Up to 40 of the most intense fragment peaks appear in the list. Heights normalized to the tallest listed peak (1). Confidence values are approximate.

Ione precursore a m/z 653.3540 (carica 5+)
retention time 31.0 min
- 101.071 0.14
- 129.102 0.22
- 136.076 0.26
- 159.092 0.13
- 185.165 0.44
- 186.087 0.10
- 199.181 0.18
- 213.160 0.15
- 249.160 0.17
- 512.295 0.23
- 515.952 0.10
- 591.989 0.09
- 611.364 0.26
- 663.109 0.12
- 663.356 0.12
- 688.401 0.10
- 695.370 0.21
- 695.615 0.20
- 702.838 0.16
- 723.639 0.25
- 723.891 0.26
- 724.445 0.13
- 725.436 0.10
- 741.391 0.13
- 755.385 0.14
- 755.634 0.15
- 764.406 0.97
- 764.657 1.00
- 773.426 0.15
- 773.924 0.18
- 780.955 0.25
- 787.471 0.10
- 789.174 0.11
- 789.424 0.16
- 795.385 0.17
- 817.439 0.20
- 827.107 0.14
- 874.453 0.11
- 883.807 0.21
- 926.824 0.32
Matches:
1. THRIVVGKPIPFSQLGQYDSDEAIVSHLR (possible)
Measured neutral mass: 3261.734 Da
Assignments: 512.295: y4, 611.364: y5 +V, 724.445: y6 +I, 702.838: y12^2, 795.385: y14^2 +GQ, 780.955: b14^2, 101.071: immonium Q, 136.076: immonium Y

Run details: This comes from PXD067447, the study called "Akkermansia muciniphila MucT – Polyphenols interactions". Organism: Akkermansia muciniphila ATCC BAA-835. Sample details: strain: MucT (ATCC BAA-835); material: cells; medium: basal medium; treatment: vehicle control; time: 12 h. Cleaved with trypsin. For these measurements the instrument was Orbitrap Exploris 480 and fragmentation was done by HCD.